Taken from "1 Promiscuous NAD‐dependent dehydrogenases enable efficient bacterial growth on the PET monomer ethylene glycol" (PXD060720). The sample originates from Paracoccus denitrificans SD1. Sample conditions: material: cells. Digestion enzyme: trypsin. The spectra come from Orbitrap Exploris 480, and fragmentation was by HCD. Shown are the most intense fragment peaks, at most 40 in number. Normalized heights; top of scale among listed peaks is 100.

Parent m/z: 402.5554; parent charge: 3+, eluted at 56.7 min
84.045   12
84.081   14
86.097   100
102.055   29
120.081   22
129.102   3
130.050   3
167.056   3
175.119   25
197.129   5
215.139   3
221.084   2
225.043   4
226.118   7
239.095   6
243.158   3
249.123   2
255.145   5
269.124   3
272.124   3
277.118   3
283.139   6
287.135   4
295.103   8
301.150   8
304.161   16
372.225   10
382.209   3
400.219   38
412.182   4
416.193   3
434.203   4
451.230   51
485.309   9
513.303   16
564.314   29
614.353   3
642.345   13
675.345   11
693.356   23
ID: KGDVIEIFER
Probability: 0.99
Other candidates: none in contention
Modifications: none
Cleavages seen: 7 of 9
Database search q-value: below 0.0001
Source protein: Translation initiation factor IF-2 (infB, A1B587)
Residues: 832-841
Protein's organism: Paracoccus denitrificans
Neutral mass: 1204.644 Da
Residues whose order the peaks leave open: K1-D3
Peak labels:
84.045   12 [E-H2O immonium]
84.081   14 [K-NH3 immonium]
86.097   100 [L/I immonium]
102.055   29 [E immonium]
120.081   22 [F immonium]
129.102   3 [?]
130.050   3 [?]
167.056   3 [?]
175.119   25 [y1]
197.129   5 [?]
215.139   3 [?]
221.084   2 [?]
225.043   4 [?]
226.118   7 [y3++]
239.095   6 [?]
243.158   3 [?]
249.123   2 [int(FE-CO)]
255.145   5 [?]
269.124   3 [?]
272.124   3 [int(GDV)]
277.118   3 [int(FE)]
283.139   6 [b3-H2O]
287.135   4 [y2-NH3]
295.103   8 [?]
301.150   8 [b3]
304.161   16 [y2]
372.225   10 [a4]
382.209   3 [b4-H2O]
400.219   38 [b4]
412.182   4 [?]
416.193   3 [?]
434.203   4 [y3-NH3]
451.230   51 [y3]
485.309   9 [a5]
513.303   16 [b5]
564.314   29 [y4]
614.353   3 [a6]
642.345   13 [b6]
675.345   11 [y5-H2O]
693.356   23 [y5]